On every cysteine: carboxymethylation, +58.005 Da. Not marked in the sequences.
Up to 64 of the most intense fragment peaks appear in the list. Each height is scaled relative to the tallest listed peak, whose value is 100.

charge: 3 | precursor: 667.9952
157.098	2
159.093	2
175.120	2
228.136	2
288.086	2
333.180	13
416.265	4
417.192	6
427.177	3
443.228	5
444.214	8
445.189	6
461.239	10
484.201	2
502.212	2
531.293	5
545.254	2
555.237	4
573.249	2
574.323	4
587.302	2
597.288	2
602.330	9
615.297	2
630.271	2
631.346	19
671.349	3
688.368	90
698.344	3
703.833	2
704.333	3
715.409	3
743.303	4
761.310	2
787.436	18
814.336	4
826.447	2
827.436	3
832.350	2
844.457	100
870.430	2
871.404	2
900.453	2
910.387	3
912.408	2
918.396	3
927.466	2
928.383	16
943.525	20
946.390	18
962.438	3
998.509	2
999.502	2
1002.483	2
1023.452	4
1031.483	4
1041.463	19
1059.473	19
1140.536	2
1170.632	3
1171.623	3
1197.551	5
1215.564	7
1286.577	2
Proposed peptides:
* GGSGWGAGMAGGLVGVGGIQGEK (highly likely, 90%)
Molecular formula: C85H136N26O28S
Calculated mass: 2000.9738 Da
Mass error: -5.0 ppm
Matched intensity: 85%
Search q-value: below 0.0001
Observed mass: 2000.964 Da
Annotation:
844.457,y9
688.368,y7
943.525,y10
631.346,y6
1041.463,b13-H2O
1059.473,b13
787.436,y8
946.390,b12
928.383,b12-H2O
333.180,y3
461.239,y4
444.214,y4-NH3
1215.564,b15
417.192,a5
445.189,b5
1197.551,b15-H2O
443.228,y4-H2O
1031.483,a13
555.237,b7-H2O
814.336,b10-H2O
743.303,b9-H2O
574.323,y5
827.436,y9-NH3
671.349,y7-NH3
427.177,b5-H2O
918.396,a12
157.098,internal-VG
761.310,b9
573.249,b7
1140.536,b14-H2O
832.350,b10
228.136,internal-GGL
484.201,b6-H2O
502.212,b6
630.271,b8
159.093,immonium W
826.447,y9-H2O
545.254,a7

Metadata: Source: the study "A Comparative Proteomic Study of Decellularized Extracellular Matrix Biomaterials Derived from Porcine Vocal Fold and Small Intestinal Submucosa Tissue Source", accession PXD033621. The specimen is from Sus scrofa. Sample conditions: material: vocal fold; treatment: decellularized. enzyme=trypsin. Spectra were acquired on Orbitrap Fusion.